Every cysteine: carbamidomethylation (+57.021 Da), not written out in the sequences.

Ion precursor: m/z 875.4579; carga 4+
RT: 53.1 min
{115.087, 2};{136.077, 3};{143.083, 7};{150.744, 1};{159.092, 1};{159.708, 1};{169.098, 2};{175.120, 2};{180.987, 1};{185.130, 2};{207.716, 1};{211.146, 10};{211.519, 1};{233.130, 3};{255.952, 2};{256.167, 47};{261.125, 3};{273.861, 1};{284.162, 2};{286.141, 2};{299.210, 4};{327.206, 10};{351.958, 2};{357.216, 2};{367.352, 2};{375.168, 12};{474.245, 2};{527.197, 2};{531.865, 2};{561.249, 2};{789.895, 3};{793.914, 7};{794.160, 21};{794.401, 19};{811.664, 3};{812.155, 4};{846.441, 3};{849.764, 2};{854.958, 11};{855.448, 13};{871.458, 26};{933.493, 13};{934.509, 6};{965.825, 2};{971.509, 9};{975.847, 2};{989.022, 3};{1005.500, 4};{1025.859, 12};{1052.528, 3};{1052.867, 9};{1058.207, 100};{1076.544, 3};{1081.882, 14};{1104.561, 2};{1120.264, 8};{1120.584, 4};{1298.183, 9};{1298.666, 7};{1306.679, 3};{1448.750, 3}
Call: AALAPYNWPVWLGVHDRRAEGLYLFENGQR (very likely, 90%)
Modified residues: none
Formula: C162H236N46O42
Error: +8.0 ppm
Observed mass: 3497.802 Da
Ion assignments:
115.087	a2
136.077	Y immonium
143.083	b2
159.092	W immonium
169.098	AP internal
175.120	y1
185.130	AL internal
233.130	PY-CO internal
256.167	b3
261.125	PY internal
299.210	a4
327.206	b4
375.168	PYN internal
474.245	y4
561.249	PYNW internal
811.664	y27++++
846.441	y14-NH3++
854.958	y14++
871.458	y22+++
933.493	y23+++
971.509	y24+++
1025.859	y25+++
1058.207	y26+++
1081.882	y27+++
1298.183	y22-NH3++
1306.679	y22++
1448.750	b25++

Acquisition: The sample under study is from Homo sapiens. The proteins underwent trypsin digestion. Fragmentation mode: HCD.